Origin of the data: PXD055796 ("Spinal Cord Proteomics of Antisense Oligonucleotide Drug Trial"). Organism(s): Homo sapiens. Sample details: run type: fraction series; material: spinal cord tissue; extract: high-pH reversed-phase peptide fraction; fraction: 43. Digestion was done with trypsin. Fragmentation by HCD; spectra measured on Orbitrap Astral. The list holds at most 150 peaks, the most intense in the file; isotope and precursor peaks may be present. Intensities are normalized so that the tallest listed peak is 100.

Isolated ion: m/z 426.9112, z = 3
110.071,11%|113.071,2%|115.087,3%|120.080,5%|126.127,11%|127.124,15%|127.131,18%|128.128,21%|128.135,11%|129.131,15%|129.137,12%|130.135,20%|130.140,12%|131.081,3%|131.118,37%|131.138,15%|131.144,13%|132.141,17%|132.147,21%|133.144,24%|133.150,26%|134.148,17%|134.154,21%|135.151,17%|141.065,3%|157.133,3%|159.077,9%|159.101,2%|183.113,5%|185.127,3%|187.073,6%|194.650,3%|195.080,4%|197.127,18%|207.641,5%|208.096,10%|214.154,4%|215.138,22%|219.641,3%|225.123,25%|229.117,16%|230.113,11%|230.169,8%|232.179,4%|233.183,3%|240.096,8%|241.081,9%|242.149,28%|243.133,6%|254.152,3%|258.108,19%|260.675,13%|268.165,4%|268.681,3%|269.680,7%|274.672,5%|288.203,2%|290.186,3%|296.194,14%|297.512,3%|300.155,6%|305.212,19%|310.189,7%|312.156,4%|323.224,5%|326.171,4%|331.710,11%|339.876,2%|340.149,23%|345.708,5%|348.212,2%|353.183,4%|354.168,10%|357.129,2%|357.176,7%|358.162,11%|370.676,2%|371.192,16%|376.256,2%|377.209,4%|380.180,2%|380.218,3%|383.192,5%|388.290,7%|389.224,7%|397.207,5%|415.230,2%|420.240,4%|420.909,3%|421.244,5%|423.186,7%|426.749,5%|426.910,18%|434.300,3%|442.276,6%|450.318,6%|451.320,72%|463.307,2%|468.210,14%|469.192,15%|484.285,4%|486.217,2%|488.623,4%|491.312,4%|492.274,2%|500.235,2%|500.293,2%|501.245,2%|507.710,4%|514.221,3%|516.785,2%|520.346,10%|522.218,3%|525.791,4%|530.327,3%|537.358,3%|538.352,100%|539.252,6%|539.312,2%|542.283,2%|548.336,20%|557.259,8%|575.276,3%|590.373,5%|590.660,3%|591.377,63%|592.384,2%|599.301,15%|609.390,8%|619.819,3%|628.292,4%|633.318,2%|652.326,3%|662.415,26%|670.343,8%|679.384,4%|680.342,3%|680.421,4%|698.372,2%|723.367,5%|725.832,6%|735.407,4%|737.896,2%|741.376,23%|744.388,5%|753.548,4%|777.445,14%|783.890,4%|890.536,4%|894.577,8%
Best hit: LQELDAASK(tmtpro) (prob. 0.99)
Modifications: a TMTpro tag on K9
Monoisotopic mass: 1277.7152 Da
Cleavages seen: 6 of 8
Neutral mass: 1277.712 Da
Stretches of unproven order: L1-Q2, L4-D5
Assigned peaks: 126.127 = reporter | 127.124 = reporter | 127.131 = reporter | 128.128 = reporter | 128.135 = reporter | 129.131 = reporter | 129.137 = reporter | 130.135 = reporter | 130.140 = reporter | 131.081 = internal-AS-CO | 131.138 = reporter | 131.144 = reporter | 132.141 = reporter | 132.147 = reporter | 133.144 = reporter | 133.150 = reporter | 134.148 = reporter | 134.154 = reporter | 135.151 = reporter | 141.065 = internal-AS-H2O | 159.077 = internal-AS | 187.073 = internal-DA | 214.154 = a2 | 215.138 = internal-EL-CO | 225.123 = b2-NH3 | 229.117 = internal-LD | 230.113 = internal-AAS | 240.096 = internal-QE-H2O | 242.149 = b2 | 243.133 = internal-EL | 258.108 = internal-QE | 260.675 = y2-H2O²⁺ | 269.680 = y2²⁺ | 296.194 = y3-H2O²⁺ | 300.155 = internal-LDA | 305.212 = cleaved tag | 331.710 = y4-H2O²⁺ | 340.149 = internal-ELD-H2O | 353.183 = b3-H2O | 354.168 = b3-NH3 | 358.162 = internal-ELD | 371.192 = b3 | 389.224 = y5-H2O²⁺ | 420.909 = p-H2O³⁺ | 426.910 = p³⁺ | 451.320 = y1 | 486.217 = internal-QELD | 520.346 = y2-H2O | 538.352 = y2 | 591.377 = y3-H2O | 592.384 = y3-H2O+i | 599.301 = b5 | 609.390 = y3 | 652.326 = b6-H2O | 662.415 = y4-H2O | 670.343 = b6 | 680.421 = y4 | 723.367 = b7-H2O | 741.376 = b7 | 777.445 = y5-H2O | 890.536 = y6-H2O